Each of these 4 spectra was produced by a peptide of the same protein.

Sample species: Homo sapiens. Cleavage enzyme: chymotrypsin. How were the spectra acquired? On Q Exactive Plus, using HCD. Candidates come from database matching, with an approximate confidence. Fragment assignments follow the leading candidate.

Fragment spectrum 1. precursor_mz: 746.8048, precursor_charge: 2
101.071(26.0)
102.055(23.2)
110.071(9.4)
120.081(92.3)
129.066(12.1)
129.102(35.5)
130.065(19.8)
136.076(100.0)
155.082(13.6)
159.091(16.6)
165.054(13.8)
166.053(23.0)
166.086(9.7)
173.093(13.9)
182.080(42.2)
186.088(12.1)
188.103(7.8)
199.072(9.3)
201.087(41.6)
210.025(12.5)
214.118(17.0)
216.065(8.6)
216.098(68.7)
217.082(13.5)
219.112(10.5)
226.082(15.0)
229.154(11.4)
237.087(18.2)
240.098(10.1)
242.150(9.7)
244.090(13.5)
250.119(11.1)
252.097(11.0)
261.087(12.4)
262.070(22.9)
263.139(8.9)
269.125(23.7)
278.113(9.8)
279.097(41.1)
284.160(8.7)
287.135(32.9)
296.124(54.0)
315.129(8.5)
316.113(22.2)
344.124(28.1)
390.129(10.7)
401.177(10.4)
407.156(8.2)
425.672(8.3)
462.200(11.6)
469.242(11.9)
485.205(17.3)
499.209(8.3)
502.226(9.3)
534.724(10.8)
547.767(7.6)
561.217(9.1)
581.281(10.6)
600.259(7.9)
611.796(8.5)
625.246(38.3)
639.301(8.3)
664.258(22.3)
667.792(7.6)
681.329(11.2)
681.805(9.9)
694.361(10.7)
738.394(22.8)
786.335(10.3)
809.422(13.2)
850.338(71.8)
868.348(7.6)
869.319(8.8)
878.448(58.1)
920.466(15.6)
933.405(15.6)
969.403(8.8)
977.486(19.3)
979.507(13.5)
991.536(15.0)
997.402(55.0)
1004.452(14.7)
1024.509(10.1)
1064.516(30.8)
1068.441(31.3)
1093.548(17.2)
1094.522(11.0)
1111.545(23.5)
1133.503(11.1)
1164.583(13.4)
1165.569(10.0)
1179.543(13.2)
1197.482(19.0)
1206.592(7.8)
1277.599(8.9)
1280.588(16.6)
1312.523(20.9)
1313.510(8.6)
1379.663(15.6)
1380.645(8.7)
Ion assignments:
182.080: y1 +Y
296.124: y2 +N
462.200: b4
664.258: b6 +SD
850.338: b7 +W
425.672: b7(2+)
997.402: b8 +F
499.209: b8(2+)
1068.441: b9 +A
534.724: b9(2+)
1197.482: b10 +E
278.113: y2-H2O
279.097: y2-NH3
407.156: y3-H2O
600.259: b6-CH4SO
786.335: b7-CH4SO
933.405: b8-CH4SO
969.403: a8
315.129: internal-AEN
102.055: immonium E
120.081: immonium F
136.076: immonium Y
159.091: immonium W
Best candidate: KAM(+15.99)DSDWFAENY (firm, 99%)
Probable second peptide in the scan: VNTDSGPELRC(+57.02)VF [z=2] - y1 166.086, b2 214.118, y4 581.281, y7 920.466, y8 977.486, y9 1064.516, y10 1179.543, y11 1280.588

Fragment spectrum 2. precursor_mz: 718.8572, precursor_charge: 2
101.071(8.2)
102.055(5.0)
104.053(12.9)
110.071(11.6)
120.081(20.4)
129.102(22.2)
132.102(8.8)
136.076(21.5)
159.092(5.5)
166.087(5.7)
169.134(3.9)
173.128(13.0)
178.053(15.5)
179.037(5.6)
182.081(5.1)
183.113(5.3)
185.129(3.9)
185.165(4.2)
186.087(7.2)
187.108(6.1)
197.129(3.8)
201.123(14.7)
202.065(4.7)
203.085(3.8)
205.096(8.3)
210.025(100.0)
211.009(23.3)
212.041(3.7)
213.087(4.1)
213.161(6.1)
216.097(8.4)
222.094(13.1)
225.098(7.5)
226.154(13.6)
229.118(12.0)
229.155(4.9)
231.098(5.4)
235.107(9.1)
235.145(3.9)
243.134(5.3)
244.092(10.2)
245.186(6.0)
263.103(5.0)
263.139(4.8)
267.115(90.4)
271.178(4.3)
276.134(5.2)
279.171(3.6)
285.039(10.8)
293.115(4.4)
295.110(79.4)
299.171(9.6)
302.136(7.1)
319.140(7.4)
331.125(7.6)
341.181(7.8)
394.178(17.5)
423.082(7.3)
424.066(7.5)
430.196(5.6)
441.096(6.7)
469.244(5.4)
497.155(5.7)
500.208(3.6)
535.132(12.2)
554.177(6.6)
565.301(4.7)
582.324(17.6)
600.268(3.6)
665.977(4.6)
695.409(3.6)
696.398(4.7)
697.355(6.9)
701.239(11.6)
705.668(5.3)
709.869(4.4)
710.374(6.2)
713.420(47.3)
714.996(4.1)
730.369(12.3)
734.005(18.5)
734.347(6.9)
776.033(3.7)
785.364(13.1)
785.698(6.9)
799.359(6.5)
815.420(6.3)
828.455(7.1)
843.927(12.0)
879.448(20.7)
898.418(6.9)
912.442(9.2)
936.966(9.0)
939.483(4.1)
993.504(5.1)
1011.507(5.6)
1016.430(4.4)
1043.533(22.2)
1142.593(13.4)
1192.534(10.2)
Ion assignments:
132.102: y1 +L
245.186: y2 +L
713.420: y6
828.455: y7 +D
1043.533: y9 +SQ
1142.593: y10 +V
295.110: b2 +MY
394.178: b3 +V
1192.534: b10
695.409: y6-H2O
696.398: y6-NH3
939.483: y8-NH3
267.115: a2
331.125: internal-SQD
341.181: internal-DPK
582.324: internal-PKDQL
101.071: immonium Q
104.053: immonium M
136.076: immonium Y
Best candidate: MYVSQDPKDQLL (firm, 99%)

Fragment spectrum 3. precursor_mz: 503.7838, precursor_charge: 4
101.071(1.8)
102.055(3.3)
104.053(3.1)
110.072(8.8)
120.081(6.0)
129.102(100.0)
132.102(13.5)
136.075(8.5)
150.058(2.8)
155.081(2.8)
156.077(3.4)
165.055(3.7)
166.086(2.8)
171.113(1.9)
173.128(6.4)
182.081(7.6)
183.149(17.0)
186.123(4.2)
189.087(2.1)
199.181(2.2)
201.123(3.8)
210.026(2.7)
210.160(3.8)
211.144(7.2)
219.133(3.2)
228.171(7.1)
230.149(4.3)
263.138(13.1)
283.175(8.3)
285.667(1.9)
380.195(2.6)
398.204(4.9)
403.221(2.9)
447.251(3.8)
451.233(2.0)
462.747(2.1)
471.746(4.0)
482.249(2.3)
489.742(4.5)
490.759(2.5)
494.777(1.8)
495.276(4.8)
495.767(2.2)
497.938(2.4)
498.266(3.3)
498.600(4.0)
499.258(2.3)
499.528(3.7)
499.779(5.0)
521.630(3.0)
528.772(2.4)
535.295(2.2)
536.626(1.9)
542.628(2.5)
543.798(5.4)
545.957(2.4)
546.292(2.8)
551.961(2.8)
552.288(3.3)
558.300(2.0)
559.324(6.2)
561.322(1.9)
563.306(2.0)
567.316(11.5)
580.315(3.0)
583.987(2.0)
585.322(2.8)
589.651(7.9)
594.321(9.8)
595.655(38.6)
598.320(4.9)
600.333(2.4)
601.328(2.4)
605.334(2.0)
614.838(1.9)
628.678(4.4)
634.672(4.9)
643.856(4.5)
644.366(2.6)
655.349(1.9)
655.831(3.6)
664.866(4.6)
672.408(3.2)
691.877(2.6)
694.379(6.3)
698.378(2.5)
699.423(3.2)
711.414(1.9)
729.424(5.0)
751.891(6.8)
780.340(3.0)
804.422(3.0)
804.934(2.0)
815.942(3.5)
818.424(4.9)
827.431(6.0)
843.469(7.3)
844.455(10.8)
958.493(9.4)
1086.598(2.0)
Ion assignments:
132.102: y1 +L
219.133: y2 +S
403.221: y4 +PS
559.324: y5 +R
672.408: y6 +I
729.424: y7 +G
843.469: y8 +N
958.493: y9 +D
1086.598: y10 +K
543.798: y10(2+)
594.321: y11(2+) +T
643.856: y12(2+) +V
694.379: y13(2+) +T
751.891: y14(2+) +D
815.942: y15(2+) +K
844.455: y16(2+) +G
563.306: y16(3+)
595.655: y17(3+) +P
628.678: y18(3+) +V
228.171: b2 +KV
201.123: y2-H2O
711.414: y7-H2O
210.160: b2-H2O
211.144: b2-NH3
499.528: precursor-NH3(4+)
283.175: internal-PGK
398.204: internal-PGKD
598.320: internal-PGKDTV
499.779: precursor-NH3(4+) 13C
Best candidate: KVPGKDTVTKDNGIRPSSL (firm, 99%)

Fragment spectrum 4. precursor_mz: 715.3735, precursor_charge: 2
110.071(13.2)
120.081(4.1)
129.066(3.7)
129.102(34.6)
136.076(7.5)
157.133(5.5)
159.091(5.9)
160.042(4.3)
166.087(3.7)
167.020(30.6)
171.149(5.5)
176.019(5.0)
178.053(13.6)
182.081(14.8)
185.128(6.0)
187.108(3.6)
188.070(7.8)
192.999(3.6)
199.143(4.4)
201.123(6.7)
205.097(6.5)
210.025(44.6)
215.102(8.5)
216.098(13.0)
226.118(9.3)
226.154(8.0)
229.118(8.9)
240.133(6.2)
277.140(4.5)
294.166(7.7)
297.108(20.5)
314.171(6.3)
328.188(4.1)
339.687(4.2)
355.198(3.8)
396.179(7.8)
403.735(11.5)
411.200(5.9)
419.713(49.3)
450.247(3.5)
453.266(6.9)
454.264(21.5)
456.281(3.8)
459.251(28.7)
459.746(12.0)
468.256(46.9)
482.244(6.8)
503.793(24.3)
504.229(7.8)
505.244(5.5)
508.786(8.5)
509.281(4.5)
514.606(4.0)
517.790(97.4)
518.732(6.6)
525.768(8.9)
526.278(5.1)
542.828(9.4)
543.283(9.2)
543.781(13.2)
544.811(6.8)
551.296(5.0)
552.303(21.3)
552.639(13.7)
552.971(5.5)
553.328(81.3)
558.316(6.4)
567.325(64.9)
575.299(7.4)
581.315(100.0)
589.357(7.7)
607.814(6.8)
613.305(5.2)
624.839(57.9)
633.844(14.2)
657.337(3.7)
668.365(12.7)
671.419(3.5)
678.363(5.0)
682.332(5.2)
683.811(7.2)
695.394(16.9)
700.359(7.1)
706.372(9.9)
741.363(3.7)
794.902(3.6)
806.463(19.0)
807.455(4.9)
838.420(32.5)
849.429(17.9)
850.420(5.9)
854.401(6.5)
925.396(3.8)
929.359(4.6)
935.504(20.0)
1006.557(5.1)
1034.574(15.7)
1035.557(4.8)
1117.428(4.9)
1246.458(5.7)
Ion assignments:
182.081: y1 +Y
297.108: y2 +D
396.179: y3 +V
849.429: y7
294.166: b2 +HR
482.244: b4 +TS
581.315: b5 +V
678.363: b6 +P
339.687: b6(2+)
806.463: b7 +K
403.735: b7(2+)
935.504: b8 +E
468.256: b8(2+)
1034.574: b9 +V
517.790: b9(2+)
567.325: b10(2+) +V
624.839: b11(2+) +D
277.140: b2-NH3
459.251: b8-H2O(2+)
459.746: b8-NH3(2+)
508.786: b9-H2O(2+)
509.281: b9-NH3(2+)
558.316: b10-H2O(2+)
706.372: precursor-H2O(2+)
171.149: internal-VV-CO
187.108: internal-SV
199.143: internal-VV
201.123: internal-EV-CO
215.102: internal-VD
226.154: internal-PK
229.118: internal-EV
314.171: internal-VVD
328.188: internal-EVV
355.198: internal-PKE
454.264: internal-VPKE
456.281: internal-KEVV
668.365: internal-PKEVVD
110.071: immonium H
136.076: immonium Y
Best candidate: HRTSVPKEVVDY (firm, 99%)

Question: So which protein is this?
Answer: Trifunctional enzyme subunit beta, mitochondrial (HADHB, P55084).

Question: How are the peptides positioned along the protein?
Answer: HRTSVPKEVVDY (89-100), KVPGKDTVTKDNGIRPSSL (268-286), MYVSQDPKDQLL (341-352), KAMDSDWFAENY (391-402).

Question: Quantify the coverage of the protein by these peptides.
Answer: Coverage: 55 of 474 residues, 12%.